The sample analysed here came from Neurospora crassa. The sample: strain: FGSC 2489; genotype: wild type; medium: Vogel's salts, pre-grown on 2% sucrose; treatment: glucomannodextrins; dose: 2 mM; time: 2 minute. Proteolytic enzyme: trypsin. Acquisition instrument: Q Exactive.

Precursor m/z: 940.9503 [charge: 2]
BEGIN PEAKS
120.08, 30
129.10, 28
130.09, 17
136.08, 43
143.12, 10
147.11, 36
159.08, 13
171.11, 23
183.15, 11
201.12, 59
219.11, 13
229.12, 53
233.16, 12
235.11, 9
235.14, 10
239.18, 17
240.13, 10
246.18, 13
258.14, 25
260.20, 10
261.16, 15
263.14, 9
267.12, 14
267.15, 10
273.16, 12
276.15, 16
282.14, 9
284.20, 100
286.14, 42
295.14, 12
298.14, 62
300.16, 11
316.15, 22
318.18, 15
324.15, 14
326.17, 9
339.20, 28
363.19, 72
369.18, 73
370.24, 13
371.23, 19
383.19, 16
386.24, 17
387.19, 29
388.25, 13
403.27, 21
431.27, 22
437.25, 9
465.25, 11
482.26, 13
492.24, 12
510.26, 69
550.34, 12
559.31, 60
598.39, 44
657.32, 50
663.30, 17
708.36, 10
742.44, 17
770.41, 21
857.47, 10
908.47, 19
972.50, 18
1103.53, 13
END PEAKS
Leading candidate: DLSAIDYMDDGSPIQLK
Certainty: secure, 99%
Mods: none; Elemental formula: C81H129N19O30S; Intensity explained: 41%; Bonds covered: 11 of 16; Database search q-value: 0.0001; Protein match: 5-oxoprolinase (NCU04569, V5INS7); Taxon: Neurospora crassa; Precursor neutral mass: 1879.886 Da; Stretches of unproven order: D1-L2, I5-Y7, G11-S12, P13-I14
Labelled peaks:
b4-H2O 369.18
b3-H2O 298.14
a2 201.12
b2 229.12
y5 598.39
immonium Y 136.08
y1 147.11
b4 387.19
y1-H2O 129.10
internal-PIQ 339.20
b3 316.15
y3-NH3 371.23
y9 972.50
y1-NH3 130.09
y7 742.44
y3 388.25
y3-H2O 370.24
y10 1103.53
b5-H2O 482.26
internal-AID 300.16
y8 857.47
y2 260.20